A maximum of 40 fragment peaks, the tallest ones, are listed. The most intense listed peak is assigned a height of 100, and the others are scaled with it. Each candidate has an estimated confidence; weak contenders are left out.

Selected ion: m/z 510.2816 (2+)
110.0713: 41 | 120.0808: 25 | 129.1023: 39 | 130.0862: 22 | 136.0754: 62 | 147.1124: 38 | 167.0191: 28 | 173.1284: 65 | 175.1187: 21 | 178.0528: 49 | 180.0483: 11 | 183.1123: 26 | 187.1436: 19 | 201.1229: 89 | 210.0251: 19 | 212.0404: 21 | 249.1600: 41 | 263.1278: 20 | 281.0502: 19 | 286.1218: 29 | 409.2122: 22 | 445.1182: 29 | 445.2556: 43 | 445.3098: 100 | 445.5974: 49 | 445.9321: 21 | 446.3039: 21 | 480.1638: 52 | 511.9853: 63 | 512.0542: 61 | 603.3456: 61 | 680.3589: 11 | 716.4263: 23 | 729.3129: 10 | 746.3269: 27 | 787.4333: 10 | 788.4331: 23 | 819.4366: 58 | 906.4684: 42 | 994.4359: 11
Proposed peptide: LSCLGASLQK 99%
Modified residues: none
Monoisotopic mass: 1018.5481 Da
Error: +0.5 ppm
Explained intensity: 35%
Backbone bonds with an ion: 5 of 9
Species: Homo sapiens
Order taken from the database: G5-Q9
Peak annotations:
129.1023  y1-H2O
130.0862  y1-NH3
147.1124  y1
173.1284  a2
183.1123  b2-H2O
201.1229  b2
286.1218  b3-H2O
603.3456  y6
716.4263  y7
819.4366  y8
906.4684  y9

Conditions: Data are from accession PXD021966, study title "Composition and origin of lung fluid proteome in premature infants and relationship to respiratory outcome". The sample originates from Homo sapiens. Experimental condition: material: tracheal aspirate; clinical group: intubated premature infant with lung injury. The protein sample was treated with trypsin for digestion. How were the spectra acquired? On Q Exactive, using HCD.